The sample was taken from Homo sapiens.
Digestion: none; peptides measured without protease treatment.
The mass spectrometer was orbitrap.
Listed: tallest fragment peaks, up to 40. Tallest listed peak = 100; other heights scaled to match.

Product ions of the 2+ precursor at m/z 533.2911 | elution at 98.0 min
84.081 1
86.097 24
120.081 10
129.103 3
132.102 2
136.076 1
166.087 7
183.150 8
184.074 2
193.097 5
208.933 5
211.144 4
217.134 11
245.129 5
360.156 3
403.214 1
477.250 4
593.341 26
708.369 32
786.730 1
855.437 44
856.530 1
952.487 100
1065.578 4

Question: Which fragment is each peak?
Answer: 166.09 = y1 +F, 593.34 = y5, 708.37 = y6 +D, 855.44 = y7 +F, 952.49 = y8 +P, 211.14 = b2 +LP, 183.15 = a2, 1065.58 = p, 217.13 = int PF-CO, 245.13 = int PF, 360.16 = int PFD, 86.10 = Imm-L/I, 120.08 = Imm-F

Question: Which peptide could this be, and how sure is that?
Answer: {"LPFDLRASF": "99%"}

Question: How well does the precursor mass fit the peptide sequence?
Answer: Theoretical m/z = 533.2900, thus error = +2.0 ppm.

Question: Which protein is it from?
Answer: Inositol 1,4,5-trisphosphate-gated calcium channel ITPR2 (ITPR2, Q14571), residues 770 to 778 (other genes whose proteins hold it: 1).